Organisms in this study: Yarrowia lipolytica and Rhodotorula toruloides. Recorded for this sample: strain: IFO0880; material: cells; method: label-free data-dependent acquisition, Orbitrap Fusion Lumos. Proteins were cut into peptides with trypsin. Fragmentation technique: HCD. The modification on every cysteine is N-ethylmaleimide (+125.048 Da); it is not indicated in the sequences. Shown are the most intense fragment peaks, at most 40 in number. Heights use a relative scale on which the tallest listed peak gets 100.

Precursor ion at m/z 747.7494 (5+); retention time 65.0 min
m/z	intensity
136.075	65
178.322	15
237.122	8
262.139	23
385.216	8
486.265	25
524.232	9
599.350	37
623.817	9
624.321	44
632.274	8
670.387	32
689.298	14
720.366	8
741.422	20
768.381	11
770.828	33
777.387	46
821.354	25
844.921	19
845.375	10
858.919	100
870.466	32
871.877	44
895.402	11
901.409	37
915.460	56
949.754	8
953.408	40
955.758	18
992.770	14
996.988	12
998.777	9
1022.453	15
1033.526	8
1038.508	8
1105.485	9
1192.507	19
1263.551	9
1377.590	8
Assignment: RIDTLAAEYPAHTNYLYTTYNASSHDIEFDDK - 0.99
Modified residues: none; Intensity explained: 86%; Cleavages seen: 21 of 31; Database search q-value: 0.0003; Neutral mass: 3733.711 Da; Residues whose order the peaks leave open: R1-D3, P10-A11, H12-T13, S24-E28, F29-D30, D31-K32
Annotation: 262.139 -> y2+, 524.232 -> y4+, 1105.485 -> y9+, 1192.507 -> y10+, 1263.551 -> y11+, 632.274 -> y11++, 1377.590 -> y12+, 689.298 -> y12++, 770.828 -> y13++, 821.354 -> y14++, 871.877 -> y15++, 953.408 -> y16++, 845.375 -> y21+++, 901.409 -> y23+++, 955.758 -> y24+++, 998.777 -> y25+++, 1022.453 -> y26+++, 385.216 -> b3+, 486.265 -> b4+, 599.350 -> b5+, 670.387 -> b6+, 741.422 -> b7+, 870.466 -> b8+, 1033.526 -> b9+, 720.366 -> b13++, 777.387 -> b14++, 858.919 -> b15++, 915.460 -> b16++, 996.988 -> b17++, 768.381 -> b14-H2O++, 1038.508 -> b18-H2O++, 136.075 -> imm. Y